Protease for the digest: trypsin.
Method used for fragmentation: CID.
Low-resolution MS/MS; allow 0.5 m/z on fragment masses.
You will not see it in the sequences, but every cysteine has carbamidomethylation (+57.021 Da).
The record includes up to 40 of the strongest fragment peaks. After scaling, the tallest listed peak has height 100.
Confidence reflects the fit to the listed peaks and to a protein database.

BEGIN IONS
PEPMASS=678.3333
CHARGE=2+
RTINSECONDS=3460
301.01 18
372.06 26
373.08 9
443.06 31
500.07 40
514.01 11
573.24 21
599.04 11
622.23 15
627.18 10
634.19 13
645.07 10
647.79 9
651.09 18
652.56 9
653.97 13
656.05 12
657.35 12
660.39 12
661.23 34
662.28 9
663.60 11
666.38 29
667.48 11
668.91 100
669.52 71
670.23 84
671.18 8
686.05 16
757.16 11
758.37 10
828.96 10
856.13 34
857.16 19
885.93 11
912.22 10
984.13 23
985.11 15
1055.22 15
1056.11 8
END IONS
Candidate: LQDIEAWQAPNA, 99%
Modifications: none; Elemental formula: C60H90N16O20; Calculated mass: 1354.6517 Da; Backbone bonds with an ion: 6 of 11; Neutral mass: 1354.652 Da; Order not fixed by the main ion series: L1-I4, P10-A12
Matched peaks:
y3+: 301.01
y4+: 372.06
y5+: 500.07
y6+: 686.05
y7+: 757.16
y8+: 885.93
b5+: 599.04
b6+: 670.23
b7+: 856.13
b8+: 984.13
b9+: 1055.22
precursor-H2O++: 668.91
y4+ iso1: 373.08
b6+ iso1: 671.18
b7+ iso1: 857.16
b8+ iso1: 985.11
b9+ iso1: 1056.11